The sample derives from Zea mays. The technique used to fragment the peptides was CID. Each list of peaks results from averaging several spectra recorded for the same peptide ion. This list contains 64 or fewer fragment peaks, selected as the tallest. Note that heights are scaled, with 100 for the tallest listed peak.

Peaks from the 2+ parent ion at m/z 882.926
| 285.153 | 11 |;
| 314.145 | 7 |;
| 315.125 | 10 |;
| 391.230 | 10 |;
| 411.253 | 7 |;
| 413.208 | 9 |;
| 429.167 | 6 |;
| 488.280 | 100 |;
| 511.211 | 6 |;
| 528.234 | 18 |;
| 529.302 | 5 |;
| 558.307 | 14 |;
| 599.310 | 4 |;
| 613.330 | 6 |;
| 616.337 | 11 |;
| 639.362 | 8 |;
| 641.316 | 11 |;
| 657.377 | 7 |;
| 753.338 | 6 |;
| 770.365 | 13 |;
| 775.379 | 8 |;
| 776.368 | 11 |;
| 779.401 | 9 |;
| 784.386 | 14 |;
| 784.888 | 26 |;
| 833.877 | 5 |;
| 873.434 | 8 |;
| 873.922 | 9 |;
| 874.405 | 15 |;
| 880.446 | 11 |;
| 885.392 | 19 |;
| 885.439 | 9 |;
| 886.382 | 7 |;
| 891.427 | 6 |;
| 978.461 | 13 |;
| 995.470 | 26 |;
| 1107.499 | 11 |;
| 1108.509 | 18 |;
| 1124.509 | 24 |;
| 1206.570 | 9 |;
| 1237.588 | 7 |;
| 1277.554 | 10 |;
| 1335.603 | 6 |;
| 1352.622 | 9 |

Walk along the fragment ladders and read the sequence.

With a charge of 2+, the precursor at m/z 882.926 amounts to 1763.837 Da as a neutral molecule.

y-ion series, C-terminus onward, starting at 19.018 (water plus a proton):
y? 391.230: +372.212 = an unassigned stretch
y? 488.280: +97.050 = P
y? 616.337: +128.057 = Q
y? 779.401: +163.064 = Y
y? 880.446: +101.045 = T
y? 995.470: +115.024 = D
y? 1124.509: +129.039 = E
y? 1237.588: +113.079 = L/I
y? 1352.622: +115.034 = D
From the last y ion to the intact peptide (MH+): 412.22 = an unassigned stretch

Beginning at a proton (1.007), read the b ions from the N-terminus:
b? 285.153: +284.146 = a gap that could be F + H, or Q + R
b? 413.208: +128.055 = Q
b? 528.234: +115.026 = D
b? 641.316: +113.082 = L/I
b? 770.365: +129.049 = E
b? 885.392: +115.027 = D
b? 1277.554: +392.162 = an unassigned stretch

Combined: <284.146>QDLEDTYQP<372.212>. These steps give only the mass of each gap. L = Leu or Ile.

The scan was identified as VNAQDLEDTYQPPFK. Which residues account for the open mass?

284.146: VNA, 284.148 by calculation
372.212: PFK, 372.216 by calculation
The whole peptide comes to 1763.837 Da, against 1763.837 measured.

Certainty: 99%
Fragment assignments: 488.28 y4; 995.47 y8; 1124.51 y9; 885.39 b8; 528.23 b5; 874.41 p-NH3^2; 770.37 b7; 978.46 y8-NH3; 641.32 b6; 616.34 y5; 776.37 y13^2; 880.45 y7; 1107.50 y9-NH3; 285.15 b3; 1277.55 b11; 315.13 int AQD; 391.23 y3; 413.21 b4; 873.92 p-H2O^2; 779.40 y6; 1352.62 y11; 886.38 b8+i; 1237.59 y10; 314.15 int NAQ; 429.17 int NAQD; 1335.60 y11-NH3; 753.34 b7-NH3; 613.33 a6; 511.21 b5-NH3; 599.31 y5-NH3